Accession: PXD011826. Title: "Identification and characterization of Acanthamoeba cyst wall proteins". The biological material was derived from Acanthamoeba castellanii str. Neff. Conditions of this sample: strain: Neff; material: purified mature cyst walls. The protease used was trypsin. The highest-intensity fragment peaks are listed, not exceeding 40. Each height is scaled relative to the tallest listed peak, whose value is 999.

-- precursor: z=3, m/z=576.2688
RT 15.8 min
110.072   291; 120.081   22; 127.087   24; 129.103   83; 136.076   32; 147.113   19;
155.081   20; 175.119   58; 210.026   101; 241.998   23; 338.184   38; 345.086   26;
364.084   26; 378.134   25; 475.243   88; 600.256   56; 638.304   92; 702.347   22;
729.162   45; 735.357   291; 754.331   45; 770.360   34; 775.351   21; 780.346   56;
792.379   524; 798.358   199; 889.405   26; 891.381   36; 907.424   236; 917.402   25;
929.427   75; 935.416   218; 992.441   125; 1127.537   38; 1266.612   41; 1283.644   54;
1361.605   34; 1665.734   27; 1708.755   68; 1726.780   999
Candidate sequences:
- C(pyrocam)SNVRPTHGPYHYR, 70%
- something else, 30%
Measured neutral mass: 1725.785 Da
Fragment matches:
ion	m/z
p	1726.780
y(6)	792.379
y(5)	735.357
imm(H)	110.072
a(8)	907.424
b(8)	935.416
b(7)	798.358
b(9)	992.441
y(4)	638.304
y(3)	475.243
y(1)	175.119
b(7)-H2O	780.346
b(5)	600.256
y(10)	1283.644
y(10)-NH3	1266.612
y(2)	338.184
y(9)	1127.537
a(7)	770.360
imm(Y)	136.076
b(3)	345.086
b(8)-H2O	917.402
internal-GP-CO	127.087
y(6)-NH3	775.351
internal-GP	155.081